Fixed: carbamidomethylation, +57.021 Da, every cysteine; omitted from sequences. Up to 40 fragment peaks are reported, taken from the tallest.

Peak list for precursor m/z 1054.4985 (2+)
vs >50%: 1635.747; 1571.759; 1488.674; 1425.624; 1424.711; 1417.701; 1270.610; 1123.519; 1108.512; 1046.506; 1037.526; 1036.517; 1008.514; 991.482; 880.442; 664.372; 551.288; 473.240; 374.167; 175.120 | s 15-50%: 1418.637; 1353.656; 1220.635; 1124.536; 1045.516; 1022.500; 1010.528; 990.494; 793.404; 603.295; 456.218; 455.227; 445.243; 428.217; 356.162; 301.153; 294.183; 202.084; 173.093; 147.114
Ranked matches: {"ATSNVFAM[Oxidation]FDQSQ[Deamidated]IQEFK": 0.95}
Modified residues: oxidation on M8 and deamidation on Q13
Molecular formula: C93H138N22O32S
Mass error: +12.2 ppm
Share of listed intensity explained: 62%
Neutral mass: 2106.982 Da
Labelled peaks: b5 (473.240), y10 (1270.610), y13-CH4SO (1571.759), y13 (1635.747), y12 (1488.674), y4 (551.288), y9 (1123.519), y8-NH3 (991.482), y7 (880.442), y8 (1008.514), b4 (374.167), y5 (664.372), y2 (294.183), b5-NH3 (456.218), int SN (202.084), p-CH4SO^2+ (1022.500), a5 (445.243), b5-H2O (455.227), b4-H2O (356.162), int SNV (301.153), y1 (147.114), y6 (793.404), y8-H2O (990.494), b2 (173.093)

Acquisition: Sample: Homo sapiens. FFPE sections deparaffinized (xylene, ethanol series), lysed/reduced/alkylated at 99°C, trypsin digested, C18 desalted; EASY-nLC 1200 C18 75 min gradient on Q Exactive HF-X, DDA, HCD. Experimental condition: material: kidney biopsy, formalin-fixed paraffin-embedded; clinical group: focal segmental glomerulosclerosis (children). The enzyme used for digestion was trypsin. Peptides were fragmented with HCD.